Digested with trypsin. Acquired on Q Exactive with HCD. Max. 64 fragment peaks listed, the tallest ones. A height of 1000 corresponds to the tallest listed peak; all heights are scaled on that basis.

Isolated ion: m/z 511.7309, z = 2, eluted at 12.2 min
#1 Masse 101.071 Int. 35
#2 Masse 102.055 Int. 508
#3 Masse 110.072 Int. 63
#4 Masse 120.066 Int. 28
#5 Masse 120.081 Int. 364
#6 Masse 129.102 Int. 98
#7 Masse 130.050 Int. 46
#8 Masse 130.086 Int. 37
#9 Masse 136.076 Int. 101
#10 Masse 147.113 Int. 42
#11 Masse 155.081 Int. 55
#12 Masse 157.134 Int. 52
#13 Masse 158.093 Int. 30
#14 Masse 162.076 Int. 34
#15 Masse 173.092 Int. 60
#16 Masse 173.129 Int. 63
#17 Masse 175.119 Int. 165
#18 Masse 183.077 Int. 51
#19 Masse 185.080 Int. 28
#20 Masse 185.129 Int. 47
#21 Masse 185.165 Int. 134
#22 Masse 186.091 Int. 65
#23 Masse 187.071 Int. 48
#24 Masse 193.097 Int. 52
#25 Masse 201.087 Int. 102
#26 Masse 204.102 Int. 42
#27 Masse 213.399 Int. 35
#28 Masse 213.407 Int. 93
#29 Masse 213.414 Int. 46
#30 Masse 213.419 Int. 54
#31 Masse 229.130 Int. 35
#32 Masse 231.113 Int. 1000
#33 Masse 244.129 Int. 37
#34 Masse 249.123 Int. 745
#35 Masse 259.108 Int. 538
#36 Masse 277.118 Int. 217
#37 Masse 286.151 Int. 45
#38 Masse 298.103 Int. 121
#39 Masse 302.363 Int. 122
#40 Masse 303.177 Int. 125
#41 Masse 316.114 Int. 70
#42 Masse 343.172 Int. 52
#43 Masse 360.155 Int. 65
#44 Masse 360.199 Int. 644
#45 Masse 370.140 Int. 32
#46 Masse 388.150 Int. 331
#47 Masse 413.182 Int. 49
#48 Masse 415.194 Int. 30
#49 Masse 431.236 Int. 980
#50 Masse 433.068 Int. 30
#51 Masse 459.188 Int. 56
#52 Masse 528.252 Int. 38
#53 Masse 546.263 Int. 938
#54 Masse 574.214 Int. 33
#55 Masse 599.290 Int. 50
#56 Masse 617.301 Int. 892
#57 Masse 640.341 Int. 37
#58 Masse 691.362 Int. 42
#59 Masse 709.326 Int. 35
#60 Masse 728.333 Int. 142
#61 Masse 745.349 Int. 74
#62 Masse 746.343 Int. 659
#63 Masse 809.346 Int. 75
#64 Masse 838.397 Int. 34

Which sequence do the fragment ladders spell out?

Since the precursor at m/z 511.7309 has charge 2+, its neutral mass is 1021.447 Da.

The y ladder begins at 19.018 (water plus a proton) and is read from the C-terminus:
y1 175.119: +156.101 = R
y ion 303.177: +128.058 = tentatively Q, or A + G, order unknown
y ion 360.199: +57.022 = G
y ion 431.236: +71.037 = A
y ion 546.263: +115.027 = D
y ion 617.301: +71.038 = A
y ion 746.343: +129.042 = E
Delta mass, final y ion to intact peptide (MH+): 276.11 = tentatively E + F, order unknown

Sequence with mass gaps: [276.11 Da]EADAG[128.058 Da]R.

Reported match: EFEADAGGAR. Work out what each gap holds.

EF weighs 276.111, for the gap of 276.11.
GA weighs 128.059, for the gap of 128.058.
Its calculated mass is 1021.446 Da, and the precursor gives 1021.447.

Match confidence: 0.99
Fragment annotation: 431.236 y5; 546.263 y6; 617.301 y7; 249.123 a2; 746.343 y8; 360.199 y4; 259.108 b2-H2O; 102.055 a1; 120.081 Imm-F; 388.150 b3-H2O; 277.118 b2; 175.119 y1; 728.333 y8-H2O; 303.177 y3; 298.103 internal-EAD-H2O; 201.087 internal-EA; 316.114 internal-EAD; 173.092 internal-EA-CO; 459.188 b4-H2O; 343.172 y4-NH3; 183.077 internal-EA-H2O; 599.290 y7-H2O; 187.071 internal-AD; 286.151 y3-NH3; 528.252 y6-H2O; 229.130 y2-NH3; 574.214 b5-H2O; 158.093 y1-NH3